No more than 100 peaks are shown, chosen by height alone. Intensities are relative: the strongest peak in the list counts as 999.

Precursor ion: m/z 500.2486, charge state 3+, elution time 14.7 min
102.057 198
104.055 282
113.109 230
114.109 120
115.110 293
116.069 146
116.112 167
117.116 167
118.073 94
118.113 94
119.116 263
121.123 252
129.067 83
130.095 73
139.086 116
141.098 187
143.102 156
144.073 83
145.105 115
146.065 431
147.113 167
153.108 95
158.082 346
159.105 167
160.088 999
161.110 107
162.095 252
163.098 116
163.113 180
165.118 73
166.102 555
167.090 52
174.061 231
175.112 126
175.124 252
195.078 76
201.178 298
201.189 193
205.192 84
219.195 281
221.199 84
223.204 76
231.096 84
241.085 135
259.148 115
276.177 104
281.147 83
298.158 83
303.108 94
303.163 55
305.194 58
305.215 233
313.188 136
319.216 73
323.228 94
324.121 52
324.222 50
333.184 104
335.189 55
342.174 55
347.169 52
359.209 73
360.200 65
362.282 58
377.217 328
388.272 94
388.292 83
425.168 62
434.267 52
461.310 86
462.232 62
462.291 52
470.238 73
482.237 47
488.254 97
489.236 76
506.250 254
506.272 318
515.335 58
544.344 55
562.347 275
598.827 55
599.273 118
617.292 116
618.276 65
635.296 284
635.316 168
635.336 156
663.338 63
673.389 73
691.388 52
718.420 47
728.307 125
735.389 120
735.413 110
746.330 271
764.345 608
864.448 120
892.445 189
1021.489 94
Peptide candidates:
  (ac)-MEK(itraq8)EEETTR | near certain, 99%
PTMs: acetylation on the N-terminus and an iTRAQ 8-plex tag on K3; Chemical formula: C54[13C]7H103N16[15N]O24S; Theoretical neutral mass: 1497.7288 Da; Intensity explained: 37%; Protein's organism: Mus musculus; Observed mass: 1497.724 Da; Order not shown by the fragments: T7-R9
Interpreted peaks: Imm-E = 102.057 | Imm-M = 104.055 | tag reporter = 113.109 | tag reporter = 114.109 | tag reporter = 115.110 | tag reporter = 116.112 | tag reporter = 117.116 | tag reporter = 118.113 | tag reporter = 119.116 | tag reporter = 121.123 | a1 = 146.065 | b1 = 174.061 | b2 = 303.108 | intact tag = 305.215 | y3-H2O = 359.209 | y3 = 377.217 | y4-H2O = 488.254 | y4-NH3 = 489.236 | y4 = 506.250 | y7^2 = 598.827 | y5-H2O = 617.292 | y5-NH3 = 618.276 | y5 = 635.296 | y8^2 = 663.338 | b3 = 735.413 | y6-H2O = 746.330 | y6 = 764.345 | b4 = 864.448

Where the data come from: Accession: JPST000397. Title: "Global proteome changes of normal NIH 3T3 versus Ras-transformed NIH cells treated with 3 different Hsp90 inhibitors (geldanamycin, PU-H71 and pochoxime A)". Organism of origin: Mus musculus. Protease: trypsin. Acquired on TripleTOF 5600.